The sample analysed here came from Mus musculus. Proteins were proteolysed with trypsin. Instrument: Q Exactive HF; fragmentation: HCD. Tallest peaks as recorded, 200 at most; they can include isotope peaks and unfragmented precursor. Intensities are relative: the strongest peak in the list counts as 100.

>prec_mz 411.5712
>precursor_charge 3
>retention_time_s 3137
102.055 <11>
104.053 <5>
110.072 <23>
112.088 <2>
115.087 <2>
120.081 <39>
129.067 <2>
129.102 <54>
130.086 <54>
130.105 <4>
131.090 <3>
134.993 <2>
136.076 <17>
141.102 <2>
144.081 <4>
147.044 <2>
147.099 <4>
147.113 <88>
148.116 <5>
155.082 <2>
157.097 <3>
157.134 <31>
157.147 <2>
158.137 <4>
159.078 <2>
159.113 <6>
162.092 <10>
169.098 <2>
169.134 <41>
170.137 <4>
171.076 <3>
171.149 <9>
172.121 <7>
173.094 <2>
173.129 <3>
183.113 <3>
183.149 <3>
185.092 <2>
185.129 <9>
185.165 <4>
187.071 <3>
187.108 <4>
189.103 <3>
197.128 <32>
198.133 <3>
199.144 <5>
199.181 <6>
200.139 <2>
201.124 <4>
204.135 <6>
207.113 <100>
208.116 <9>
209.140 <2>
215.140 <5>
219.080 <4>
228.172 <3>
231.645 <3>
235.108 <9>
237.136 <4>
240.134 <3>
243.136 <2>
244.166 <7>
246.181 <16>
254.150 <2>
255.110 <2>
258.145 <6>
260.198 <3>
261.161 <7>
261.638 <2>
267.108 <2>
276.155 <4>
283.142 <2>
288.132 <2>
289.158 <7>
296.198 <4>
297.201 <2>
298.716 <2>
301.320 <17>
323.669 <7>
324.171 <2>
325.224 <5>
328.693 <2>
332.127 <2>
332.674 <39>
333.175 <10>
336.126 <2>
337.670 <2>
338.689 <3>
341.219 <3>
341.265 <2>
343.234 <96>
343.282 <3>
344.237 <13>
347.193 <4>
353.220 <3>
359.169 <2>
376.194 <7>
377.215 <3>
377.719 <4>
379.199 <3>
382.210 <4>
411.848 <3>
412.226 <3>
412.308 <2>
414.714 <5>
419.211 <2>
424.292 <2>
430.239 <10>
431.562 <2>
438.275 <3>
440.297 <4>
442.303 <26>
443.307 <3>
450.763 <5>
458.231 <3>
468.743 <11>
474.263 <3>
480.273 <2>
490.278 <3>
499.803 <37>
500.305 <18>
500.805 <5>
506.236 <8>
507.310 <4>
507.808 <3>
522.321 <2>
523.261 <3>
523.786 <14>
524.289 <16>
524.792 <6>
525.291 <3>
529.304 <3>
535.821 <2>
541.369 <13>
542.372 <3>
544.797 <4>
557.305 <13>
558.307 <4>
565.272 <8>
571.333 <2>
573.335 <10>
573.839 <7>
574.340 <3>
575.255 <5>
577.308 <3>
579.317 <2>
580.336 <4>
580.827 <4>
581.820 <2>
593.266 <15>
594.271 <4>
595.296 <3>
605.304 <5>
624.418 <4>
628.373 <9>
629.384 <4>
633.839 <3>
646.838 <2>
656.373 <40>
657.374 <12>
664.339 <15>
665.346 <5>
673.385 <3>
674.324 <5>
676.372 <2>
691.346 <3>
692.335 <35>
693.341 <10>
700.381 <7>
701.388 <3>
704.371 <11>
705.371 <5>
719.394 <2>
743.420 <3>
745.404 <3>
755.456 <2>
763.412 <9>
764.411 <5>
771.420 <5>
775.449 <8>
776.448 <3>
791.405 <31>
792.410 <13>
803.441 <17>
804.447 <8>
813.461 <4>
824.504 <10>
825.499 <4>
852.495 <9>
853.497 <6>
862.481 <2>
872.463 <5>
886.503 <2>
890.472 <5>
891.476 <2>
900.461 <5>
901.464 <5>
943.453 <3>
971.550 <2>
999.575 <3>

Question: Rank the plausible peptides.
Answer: SFDRSVVVPVK, 99%

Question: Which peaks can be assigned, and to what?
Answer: R-NH3 immonium at 112.09, F immonium at 120.08, y1-H2O at 129.10, y1-NH3 at 130.09, y1-H2O isotope at 130.11, y1-NH3 isotope at 131.09, y1 at 147.11, y1 isotope at 148.12, SV-CO internal at 159.11, SV-H2O internal at 169.10, VP-CO internal at 169.13, VP-CO internal isotope at 170.14, VV-CO internal at 171.15, y3 2+ at 172.12, SV internal at 187.11, VP internal at 197.13, VP internal isotope at 198.13, VV internal at 199.14, a2 at 207.11, a2 isotope at 208.12, y2-H2O at 228.17, b2 at 235.11, y2 at 246.18, b5-H2O 2+ at 288.13, VVP internal at 296.20, y3-H2O at 325.22, b3-H2O at 332.13, b6-H2O 2+ at 337.67, y3 at 343.23, y3 isotope at 344.24, DRS internal at 359.17, y4-H2O at 424.29, y4 at 442.30, y4 isotope at 443.31, y9 2+ at 499.80, y9 2+ isotope at 500.31, y9 2+ 2nd isotope at 500.81, b4 at 506.24, y5 at 541.37, y5 isotope at 542.37, a5 at 565.27, y10 2+ at 573.34, y10 2+ isotope at 573.84, y10 2+ 2nd isotope at 574.34, b5-H2O at 575.26, b5 at 593.27, b5 isotope at 594.27, a6 at 664.34, a6 isotope at 665.35, b6-H2O at 674.32, b6 at 692.34, b6 isotope at 693.34, a7 at 763.41, a7 isotope at 764.41, b7 at 791.41, b7 isotope at 792.41, a8 at 862.48, b8-H2O at 872.46, b8 at 890.47, b8 isotope at 891.48